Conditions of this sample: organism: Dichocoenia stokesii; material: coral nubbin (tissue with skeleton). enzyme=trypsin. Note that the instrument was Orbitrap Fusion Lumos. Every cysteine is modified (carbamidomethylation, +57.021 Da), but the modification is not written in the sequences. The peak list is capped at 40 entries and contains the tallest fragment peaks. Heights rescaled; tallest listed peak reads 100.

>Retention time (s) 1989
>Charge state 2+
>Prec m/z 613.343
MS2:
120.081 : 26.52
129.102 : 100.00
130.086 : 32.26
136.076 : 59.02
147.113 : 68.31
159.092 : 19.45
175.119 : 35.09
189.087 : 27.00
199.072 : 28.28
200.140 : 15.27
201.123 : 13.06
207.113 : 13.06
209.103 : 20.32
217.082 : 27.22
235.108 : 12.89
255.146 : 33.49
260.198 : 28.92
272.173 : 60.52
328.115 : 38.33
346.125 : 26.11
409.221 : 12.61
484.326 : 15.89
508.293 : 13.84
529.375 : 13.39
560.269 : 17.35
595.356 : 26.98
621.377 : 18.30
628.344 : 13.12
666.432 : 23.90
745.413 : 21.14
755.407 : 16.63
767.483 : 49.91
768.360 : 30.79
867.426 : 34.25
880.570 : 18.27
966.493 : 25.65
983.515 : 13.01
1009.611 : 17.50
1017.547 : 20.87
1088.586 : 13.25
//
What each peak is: y1-18 129.102; y1 147.113; y7 767.483; b3-18 328.115; b8 867.426; y1-17 130.086; b7 768.360; y2 260.198; b2-18 199.072; b2 217.082; a2 189.087; b3 346.125; b9 966.493; y6 666.432; internal HA 209.103; y8 880.570; y9 1009.611; y5 529.375; internal THAV 409.221
Putative peptide: DTEITHAVVLK, probability 99%
Explained intensity: 57%
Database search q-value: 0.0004
Precursor neutral mass: 1224.671 Da
Order taken from the database: D1-T2